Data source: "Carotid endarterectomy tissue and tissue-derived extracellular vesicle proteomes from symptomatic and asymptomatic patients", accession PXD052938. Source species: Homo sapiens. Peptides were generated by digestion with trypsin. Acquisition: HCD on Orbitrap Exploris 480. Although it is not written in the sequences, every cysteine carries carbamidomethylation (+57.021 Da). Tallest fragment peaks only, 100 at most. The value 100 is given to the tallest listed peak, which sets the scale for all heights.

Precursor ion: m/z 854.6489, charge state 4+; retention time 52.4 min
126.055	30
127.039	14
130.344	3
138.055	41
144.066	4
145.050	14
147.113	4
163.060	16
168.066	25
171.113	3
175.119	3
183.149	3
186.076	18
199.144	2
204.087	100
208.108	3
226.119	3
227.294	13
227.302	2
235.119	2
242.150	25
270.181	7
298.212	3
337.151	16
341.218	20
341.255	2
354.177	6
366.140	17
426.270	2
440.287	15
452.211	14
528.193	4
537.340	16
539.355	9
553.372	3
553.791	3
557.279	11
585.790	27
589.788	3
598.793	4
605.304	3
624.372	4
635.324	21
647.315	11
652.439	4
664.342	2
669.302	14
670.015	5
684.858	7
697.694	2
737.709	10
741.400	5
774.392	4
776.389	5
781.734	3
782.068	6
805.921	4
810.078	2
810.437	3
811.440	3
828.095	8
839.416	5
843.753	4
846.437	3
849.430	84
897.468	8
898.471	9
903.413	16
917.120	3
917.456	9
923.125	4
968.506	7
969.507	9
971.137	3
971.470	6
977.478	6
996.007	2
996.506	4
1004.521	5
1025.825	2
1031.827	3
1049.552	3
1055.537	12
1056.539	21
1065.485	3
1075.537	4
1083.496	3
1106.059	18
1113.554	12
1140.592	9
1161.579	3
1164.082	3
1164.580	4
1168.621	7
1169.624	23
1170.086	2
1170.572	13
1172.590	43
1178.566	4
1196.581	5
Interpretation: no confident match
Observed mass: 3414.566 Da